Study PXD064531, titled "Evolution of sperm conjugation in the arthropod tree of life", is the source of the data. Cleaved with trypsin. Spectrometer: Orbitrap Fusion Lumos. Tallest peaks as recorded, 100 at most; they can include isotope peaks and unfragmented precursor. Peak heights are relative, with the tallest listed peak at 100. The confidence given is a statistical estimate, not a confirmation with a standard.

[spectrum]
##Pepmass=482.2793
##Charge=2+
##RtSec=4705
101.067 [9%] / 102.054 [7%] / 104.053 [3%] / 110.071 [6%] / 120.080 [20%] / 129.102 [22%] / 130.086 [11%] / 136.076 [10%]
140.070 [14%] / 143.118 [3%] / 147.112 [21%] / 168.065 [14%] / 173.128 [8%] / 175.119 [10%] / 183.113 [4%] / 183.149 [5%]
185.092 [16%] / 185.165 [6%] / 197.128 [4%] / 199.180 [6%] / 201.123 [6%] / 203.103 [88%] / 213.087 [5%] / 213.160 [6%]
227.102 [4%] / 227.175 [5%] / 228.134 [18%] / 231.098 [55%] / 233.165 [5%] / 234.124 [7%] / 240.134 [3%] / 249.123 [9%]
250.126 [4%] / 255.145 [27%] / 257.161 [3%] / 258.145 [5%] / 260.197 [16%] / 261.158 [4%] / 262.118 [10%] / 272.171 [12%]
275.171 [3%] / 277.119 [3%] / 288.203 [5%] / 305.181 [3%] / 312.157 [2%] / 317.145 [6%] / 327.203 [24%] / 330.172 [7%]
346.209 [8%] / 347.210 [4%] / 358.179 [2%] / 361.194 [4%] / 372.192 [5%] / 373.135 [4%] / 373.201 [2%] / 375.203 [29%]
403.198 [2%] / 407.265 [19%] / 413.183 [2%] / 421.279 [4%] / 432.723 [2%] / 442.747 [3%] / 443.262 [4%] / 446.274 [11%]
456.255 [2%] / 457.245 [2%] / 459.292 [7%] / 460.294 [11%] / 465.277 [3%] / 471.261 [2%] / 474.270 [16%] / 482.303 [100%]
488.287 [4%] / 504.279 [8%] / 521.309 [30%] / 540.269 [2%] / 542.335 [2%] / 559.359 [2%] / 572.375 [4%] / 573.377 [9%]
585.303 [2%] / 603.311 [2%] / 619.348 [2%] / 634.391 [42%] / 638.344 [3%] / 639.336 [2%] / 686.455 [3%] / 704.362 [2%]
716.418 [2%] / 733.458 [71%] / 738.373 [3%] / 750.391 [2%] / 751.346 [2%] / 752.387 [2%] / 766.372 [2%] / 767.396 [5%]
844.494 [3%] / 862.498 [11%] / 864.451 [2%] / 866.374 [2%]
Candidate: TEVLNFLK
Match confidence: 99%
Lower-ranked matches: none
Modifications: none | Elemental formula: C45H74N10O13 | Error: +0.4 ppm | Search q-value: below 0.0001 | Precursor neutral mass: 962.544 Da
Fragment annotation:
102.054	immonium E
120.080	immonium F
129.102	y1-H2O
130.086	y1-NH3
147.112	y1
185.165	int(VL-CO)
203.103	a2
213.087	b2-H2O
213.160	int(VL)
228.134	int(LN)
231.098	b2
234.124	int(NF-CO)
260.197	y2
261.158	y4(2+)
262.118	int(NF)
312.157	b3-H2O
327.203	int(VLN)
375.203	int(LNF)
407.265	y3
474.270	int(VLNF)
488.287	int(LNFL)
504.279	y4-NH3
521.309	y4
540.269	b5-NH3
634.391	y5
704.362	b6
733.458	y6
844.494	y7-H2O
862.498	y7